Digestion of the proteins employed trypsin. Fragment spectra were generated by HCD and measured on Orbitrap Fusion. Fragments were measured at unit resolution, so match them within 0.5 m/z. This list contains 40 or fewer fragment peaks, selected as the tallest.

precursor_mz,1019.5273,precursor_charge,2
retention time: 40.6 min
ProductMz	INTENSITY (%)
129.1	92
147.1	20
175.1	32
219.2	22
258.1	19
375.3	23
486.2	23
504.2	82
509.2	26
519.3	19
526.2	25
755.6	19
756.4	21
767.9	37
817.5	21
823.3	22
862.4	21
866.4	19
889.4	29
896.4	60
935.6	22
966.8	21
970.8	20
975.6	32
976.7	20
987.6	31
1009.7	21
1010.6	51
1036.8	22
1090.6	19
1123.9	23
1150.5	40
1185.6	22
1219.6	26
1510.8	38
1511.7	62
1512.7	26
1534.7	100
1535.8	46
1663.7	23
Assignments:
mz,ion
147.1,y1 +K
519.3,y4 +SER
862.4,y7 +TLE
975.6,y8 +I
1090.6,y9 +D
1219.6,y10 +E
1534.7,y13 +PAF
767.9,y13^2
1663.7,y14 +E
896.4,y15^2 +K
375.3,b3 +FVK
504.2,b4 +E
129.1,y1-H2O
486.2,b4-H2O
219.2,a2
1010.6,prec-H2O^2
976.7,y8+i
1535.8,y13+i
Rank 1: FVKEPAFEDITLESERK, 0.99
Molecular formula: C92H144N22O30
Theoretical neutral mass: 2037.0419 Da
Mass error: -0.9 ppm
Share of listed intensity explained: 55%
Bond coverage: 9 of 16
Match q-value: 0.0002
Protein: Pre-mRNA-processing factor 40 homolog A (Prpf40a, Q9R1C7)
Taxon: Mus musculus
Precursor neutral mass: 2037.040 Da
Order not shown by the fragments: F1-V2, P5-F7, T11-E13, S14-R16